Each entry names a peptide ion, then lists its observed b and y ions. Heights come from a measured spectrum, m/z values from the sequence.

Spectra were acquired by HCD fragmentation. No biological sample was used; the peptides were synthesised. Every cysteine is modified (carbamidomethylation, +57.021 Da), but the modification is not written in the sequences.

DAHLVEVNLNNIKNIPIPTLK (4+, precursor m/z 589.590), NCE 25
147.113	4 [y1];
229.652	7 [y4++];
260.197	1 [y2];
324.130	2 [b3];
333.166	5 [b6++];
334.721	31 [y6++];
382.701	5 [b7++];
437.214	4 [b4];
439.722	6 [b8++];
458.297	48 [y4];
493.308	1 [y13+++];
496.264	6 [b9++];
525.614	7 [b14+++];
531.323	2 [y14+++];
536.283	8 [b5];
553.285	2 [b10++];
563.309	8 [b15+++];
568.874	2 [y10++];
595.660	4 [b16+++];
610.307	5 [b11++];
625.895	8 [y11++];
665.325	29 [b6];
666.849	7 [b12++];
668.434	100 [y6];
682.917	30 [y12++];
730.896	16 [b13++];
739.459	19 [y13++];
764.394	11 [b7];
787.918	80 [b14++];
796.480	32 [y14++];
844.460	23 [b15++];
846.014	4 [y15++];
878.437	13 [b8];
991.521	2 [b9];
1332.691	2 [b12]

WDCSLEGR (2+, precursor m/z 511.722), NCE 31
175.119	7 [y1];
232.140	35 [y2];
302.114	14 [b2];
361.183	24 [y3];
462.144	3 [b3];
474.267	22 [y4];
561.299	50 [y5];
721.330	88 [y6];
836.357	100 [y7]

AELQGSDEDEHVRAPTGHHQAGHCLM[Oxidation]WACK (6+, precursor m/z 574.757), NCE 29
147.113	9 [y1];
201.087	100 [b2];
307.143	14 [y2];
314.171	14 [b3];
356.151	2 [y5++];
378.181	6 [y3];
412.693	2 [y6++];
442.230	3 [b4];
492.709	7 [y7++];
499.251	2 [b5];
505.553	24 [y12+++];
564.260	14 [y4];
589.749	4 [y9++];
625.267	10 [y10++];
689.297	7 [y11++];
701.310	6 [b7];
711.295	18 [y5];
732.334	3 [b20+++];
745.016	4 [y19+++];
757.826	6 [y12++];
790.702	4 [y20+++];
824.379	5 [y6];
872.058	5 [y22+++];
915.073	3 [y23+++];
953.415	6 [y24+++]